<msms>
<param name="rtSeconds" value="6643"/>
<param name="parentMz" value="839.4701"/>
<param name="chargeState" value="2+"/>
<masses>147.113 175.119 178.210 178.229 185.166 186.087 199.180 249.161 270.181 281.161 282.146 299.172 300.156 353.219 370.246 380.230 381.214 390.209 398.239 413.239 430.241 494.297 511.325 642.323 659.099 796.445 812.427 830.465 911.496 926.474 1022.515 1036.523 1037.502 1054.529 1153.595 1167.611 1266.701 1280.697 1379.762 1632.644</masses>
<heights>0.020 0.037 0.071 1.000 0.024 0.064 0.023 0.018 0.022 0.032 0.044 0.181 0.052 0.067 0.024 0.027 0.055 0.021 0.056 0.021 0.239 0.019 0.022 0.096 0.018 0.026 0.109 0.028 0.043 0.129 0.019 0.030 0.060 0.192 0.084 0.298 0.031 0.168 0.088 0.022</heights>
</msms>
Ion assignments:
y1 +R 175.119
y8 926.474
y9 +Q 1054.529
y10 +L 1167.611
y11 +I 1280.697
y12 +V 1379.762
b2 +QG 186.087
b3 +L 299.172
b4 +V 398.239
b5 +I 511.325
y9-H2O 1036.523
y9-NH3 1037.502
b3-H2O 281.161
b3-NH3 282.146
b4-H2O 380.230
b4-NH3 381.214
b5-NH3 494.297
a4 370.246
precursor-H2O++ 830.465
int(GLV) 270.181
Ranking:
* QGLVILQSPTVGYFR, secure, 99%
Modifications: none
Chemical formula: C78H124N20O21
Theoretical neutral mass: 1676.9250 Da
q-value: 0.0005
Residues the ladder does not order: Q1-G2, S8-F14

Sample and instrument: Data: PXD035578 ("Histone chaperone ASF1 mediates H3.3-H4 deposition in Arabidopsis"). Material from Arabidopsis thaliana was analysed. Sample details: strain: Col-0; method: IP-MS, 140 min gradient, Orbitrap. Digest: trypsin. Fragmentation | HCD.